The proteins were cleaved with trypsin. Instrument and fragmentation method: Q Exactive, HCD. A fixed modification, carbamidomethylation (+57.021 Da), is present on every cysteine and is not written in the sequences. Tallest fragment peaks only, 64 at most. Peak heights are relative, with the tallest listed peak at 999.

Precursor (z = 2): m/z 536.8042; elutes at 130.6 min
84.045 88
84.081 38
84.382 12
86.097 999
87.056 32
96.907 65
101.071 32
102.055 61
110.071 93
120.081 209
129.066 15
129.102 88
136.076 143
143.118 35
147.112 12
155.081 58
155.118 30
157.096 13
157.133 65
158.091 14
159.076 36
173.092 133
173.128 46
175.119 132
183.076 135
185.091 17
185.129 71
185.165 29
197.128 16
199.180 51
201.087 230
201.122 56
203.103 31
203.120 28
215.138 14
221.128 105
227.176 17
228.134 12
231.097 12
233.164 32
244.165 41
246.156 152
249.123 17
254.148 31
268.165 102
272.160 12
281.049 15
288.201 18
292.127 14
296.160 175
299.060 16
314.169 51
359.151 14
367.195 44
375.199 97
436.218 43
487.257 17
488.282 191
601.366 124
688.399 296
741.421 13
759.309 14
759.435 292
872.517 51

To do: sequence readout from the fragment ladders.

The precursor sits at m/z 536.8042 with charge 2+, so the neutral mass is 1071.594 Da.

y series, read from the C-terminus, starting from water plus a proton (19.018):
y1 175.119: +156.101 = R
y2 246.156: +71.037 = A
y3 375.199: +129.043 = E
y4 488.282: +113.083 = L/I
y5 601.366: +113.084 = L/I
y6 688.399: +87.033 = S
y7 759.435: +71.036 = A
y8 872.517: +113.082 = L/I
From the last y ion to the whole peptide (MH+): 200.08 = a gap that may be A + E (this step gives no order)

b series, read from the N-terminus, beginning at a proton (1.007):
b2 201.087: +200.080 = a gap that may be A + E (this step gives no order)
b3 314.169: +113.082 = L/I

Together the steps give <gap 200.080>LASLLEAR, with each open stretch written as its mass. L stands for leucine or isoleucine, which have the same mass.

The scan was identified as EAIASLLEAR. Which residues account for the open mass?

EA accounts for the 200.080 gap (calc. 200.080).
The peptide's calculated mass is 1071.592 Da.

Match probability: 99%
Peak annotations:
84.045 imm(E-H2O)
86.097 imm(L/I)
102.055 a1
157.133 internal AI-CO
158.091 y1-NH3
159.076 internal AS
173.092 a2
173.128 internal SL-CO
175.119 y1
183.076 b2-H2O
185.129 internal AI
199.180 internal LL-CO
201.087 b2
201.122 internal SL
227.176 internal LL
246.156 y2
254.148 internal IAS-H2O
272.160 internal IAS
296.160 b3-H2O
314.169 b3
367.195 b4-H2O
375.199 y3
488.282 y4
601.366 y5
688.399 y6
741.421 y7-H2O
759.435 y7
872.517 y8